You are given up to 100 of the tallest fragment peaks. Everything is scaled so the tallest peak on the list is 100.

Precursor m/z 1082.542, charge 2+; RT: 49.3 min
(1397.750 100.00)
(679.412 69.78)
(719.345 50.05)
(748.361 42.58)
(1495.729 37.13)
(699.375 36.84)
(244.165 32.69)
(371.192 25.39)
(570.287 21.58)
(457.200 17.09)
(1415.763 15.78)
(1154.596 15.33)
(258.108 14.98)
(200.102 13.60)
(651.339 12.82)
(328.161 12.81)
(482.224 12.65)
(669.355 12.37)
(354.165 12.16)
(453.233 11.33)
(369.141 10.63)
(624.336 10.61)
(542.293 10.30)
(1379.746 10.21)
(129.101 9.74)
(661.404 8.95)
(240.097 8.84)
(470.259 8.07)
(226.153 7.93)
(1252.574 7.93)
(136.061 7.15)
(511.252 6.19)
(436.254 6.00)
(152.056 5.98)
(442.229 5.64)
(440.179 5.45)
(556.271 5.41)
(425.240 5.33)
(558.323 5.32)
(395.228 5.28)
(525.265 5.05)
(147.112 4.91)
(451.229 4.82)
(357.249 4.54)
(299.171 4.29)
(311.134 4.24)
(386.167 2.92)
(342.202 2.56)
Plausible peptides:
1. AQQELVPPQQQAS(ph)PPQLPK | 99%
Mods: phosphorylation on S13 | Molecular formula: C92H151N26O32P | Calculated mass: 2163.0725 Da | Explained intensity: 71% | Cleavages seen: 9 of 18 | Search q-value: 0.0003 | Organism: Homo sapiens | Observed mass: 2163.069 Da | Order not fixed by the main ion series: A1-Q2, P7-S13, P14-Q16
Fragment matches:
ion	m/z
y1	147.112
y2	244.165
y3	357.249
y6	679.412
y13	1495.729
y13++	748.361
b2	200.102
b3	328.161
b4	457.200
b5	570.287
b6	669.355
y1-H2O	129.101
y2-H2O	226.153
y13-H3PO4	1397.750
y13-H3PO4++	699.375
b3-NH3	311.134
b4-NH3	440.179
b6-H2O	651.339
a5	542.293
internal QE-H2O	240.097
internal QE	258.108
internal ELV	342.202
internal QEL	371.192
internal QQE	386.167
internal PPQL	436.254
internal PPQQ	451.229
internal QELV	470.259

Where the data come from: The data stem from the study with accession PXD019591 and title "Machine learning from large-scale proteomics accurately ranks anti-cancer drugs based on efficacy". Species of origin: Homo sapiens. Recorded for this sample: material: cancer cell line. Proteolytic enzyme: trypsin. Analysis was carried out on Q Exactive Plus.